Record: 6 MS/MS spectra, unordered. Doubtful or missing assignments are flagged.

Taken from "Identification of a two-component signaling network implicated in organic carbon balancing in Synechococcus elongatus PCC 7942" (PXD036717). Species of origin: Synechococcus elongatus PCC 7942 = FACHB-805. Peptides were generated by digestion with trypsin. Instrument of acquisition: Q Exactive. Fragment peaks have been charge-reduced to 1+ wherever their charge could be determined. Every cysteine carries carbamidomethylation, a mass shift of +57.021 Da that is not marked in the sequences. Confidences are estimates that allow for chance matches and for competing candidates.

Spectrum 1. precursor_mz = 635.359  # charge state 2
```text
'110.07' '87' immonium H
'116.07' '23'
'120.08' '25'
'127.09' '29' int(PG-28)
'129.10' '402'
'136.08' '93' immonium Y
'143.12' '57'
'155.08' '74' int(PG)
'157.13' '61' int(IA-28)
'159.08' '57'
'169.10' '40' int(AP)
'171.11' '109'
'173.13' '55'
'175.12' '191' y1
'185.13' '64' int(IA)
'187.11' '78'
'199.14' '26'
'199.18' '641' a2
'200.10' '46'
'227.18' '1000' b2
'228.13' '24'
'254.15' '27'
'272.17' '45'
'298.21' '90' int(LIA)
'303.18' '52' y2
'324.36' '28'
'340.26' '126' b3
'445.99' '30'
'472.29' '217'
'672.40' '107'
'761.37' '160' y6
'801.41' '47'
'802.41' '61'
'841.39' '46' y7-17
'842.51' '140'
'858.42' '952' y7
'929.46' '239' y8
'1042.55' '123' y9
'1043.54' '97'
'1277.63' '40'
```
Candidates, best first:
#1 ILIAPGYTHQR isolated at M+1 (99%)

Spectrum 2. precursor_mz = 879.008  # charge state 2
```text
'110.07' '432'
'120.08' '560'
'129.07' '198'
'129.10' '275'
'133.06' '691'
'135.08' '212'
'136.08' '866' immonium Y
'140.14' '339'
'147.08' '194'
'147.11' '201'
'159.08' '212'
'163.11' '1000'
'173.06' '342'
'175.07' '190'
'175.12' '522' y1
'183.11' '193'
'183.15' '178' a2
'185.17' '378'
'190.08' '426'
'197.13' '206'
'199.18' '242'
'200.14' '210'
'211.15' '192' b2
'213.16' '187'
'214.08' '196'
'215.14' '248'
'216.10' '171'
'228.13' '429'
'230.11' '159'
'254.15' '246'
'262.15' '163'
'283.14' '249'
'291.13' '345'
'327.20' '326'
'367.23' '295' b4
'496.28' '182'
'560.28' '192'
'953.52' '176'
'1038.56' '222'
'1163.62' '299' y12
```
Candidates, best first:
#1 LPVGIIGASGYGGVQLVR isolated at M+1 (40%)
#2 QVILNKGTSAGIRVGSR isolated at M+1 (5%)
#3 anything else (55%)

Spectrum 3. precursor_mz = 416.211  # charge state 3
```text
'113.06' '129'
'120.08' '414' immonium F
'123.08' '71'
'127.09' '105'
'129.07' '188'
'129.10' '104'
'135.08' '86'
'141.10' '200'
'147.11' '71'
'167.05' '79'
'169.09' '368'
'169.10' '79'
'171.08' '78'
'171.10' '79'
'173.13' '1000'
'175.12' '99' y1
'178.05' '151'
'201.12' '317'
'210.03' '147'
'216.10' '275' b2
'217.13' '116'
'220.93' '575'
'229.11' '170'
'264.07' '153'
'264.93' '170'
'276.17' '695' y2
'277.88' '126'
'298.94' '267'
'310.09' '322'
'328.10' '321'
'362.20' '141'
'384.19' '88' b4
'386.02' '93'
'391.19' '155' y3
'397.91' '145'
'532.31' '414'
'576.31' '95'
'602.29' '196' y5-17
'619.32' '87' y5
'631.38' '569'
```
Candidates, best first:
#1 TNPAPFGK(+43.01)DTR (90%)

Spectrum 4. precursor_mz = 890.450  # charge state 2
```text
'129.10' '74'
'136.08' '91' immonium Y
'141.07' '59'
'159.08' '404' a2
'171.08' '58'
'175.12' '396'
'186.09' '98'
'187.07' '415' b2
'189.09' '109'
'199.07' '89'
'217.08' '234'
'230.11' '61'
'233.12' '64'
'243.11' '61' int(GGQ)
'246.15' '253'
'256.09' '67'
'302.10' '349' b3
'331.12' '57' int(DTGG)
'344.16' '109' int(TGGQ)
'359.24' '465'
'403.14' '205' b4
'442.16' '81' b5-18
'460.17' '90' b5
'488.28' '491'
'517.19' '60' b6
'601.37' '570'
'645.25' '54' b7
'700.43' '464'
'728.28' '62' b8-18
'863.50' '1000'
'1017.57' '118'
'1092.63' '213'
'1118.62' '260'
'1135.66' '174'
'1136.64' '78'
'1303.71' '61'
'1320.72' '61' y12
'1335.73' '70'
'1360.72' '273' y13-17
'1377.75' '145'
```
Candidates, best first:
#1 DADTGGQTKYVLELAQA (65%)
#2 anything else (35%)

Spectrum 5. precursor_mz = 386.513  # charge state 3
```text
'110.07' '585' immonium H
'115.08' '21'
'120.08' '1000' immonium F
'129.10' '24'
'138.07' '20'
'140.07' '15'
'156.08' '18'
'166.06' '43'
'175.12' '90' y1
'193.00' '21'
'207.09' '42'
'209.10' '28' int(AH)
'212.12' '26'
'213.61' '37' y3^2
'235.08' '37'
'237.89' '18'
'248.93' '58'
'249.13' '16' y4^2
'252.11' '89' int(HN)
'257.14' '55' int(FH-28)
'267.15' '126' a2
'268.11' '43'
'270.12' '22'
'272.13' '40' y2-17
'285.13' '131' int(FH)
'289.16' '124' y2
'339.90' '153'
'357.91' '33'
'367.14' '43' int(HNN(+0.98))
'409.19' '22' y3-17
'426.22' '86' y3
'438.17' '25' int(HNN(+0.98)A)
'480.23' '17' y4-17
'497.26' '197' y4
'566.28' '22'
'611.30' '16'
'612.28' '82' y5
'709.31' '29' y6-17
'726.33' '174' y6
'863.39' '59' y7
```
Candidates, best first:
#1 FFHNN(+0.98)AHNR (85%)
#2 FFHN(+0.98)NAHNR (15%)

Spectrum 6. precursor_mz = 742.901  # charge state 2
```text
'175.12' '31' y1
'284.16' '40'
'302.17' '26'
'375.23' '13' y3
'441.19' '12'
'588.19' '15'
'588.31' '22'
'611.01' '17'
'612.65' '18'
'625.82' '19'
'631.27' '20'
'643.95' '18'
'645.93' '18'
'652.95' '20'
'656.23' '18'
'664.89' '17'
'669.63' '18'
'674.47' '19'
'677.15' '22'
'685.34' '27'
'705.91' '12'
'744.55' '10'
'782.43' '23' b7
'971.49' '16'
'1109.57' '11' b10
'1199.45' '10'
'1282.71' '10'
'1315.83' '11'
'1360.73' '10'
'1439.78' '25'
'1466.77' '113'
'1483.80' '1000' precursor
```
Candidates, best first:
#1 RLQQGAQPTETVR isolated at M+1 (60%)
#2 anything else (40%)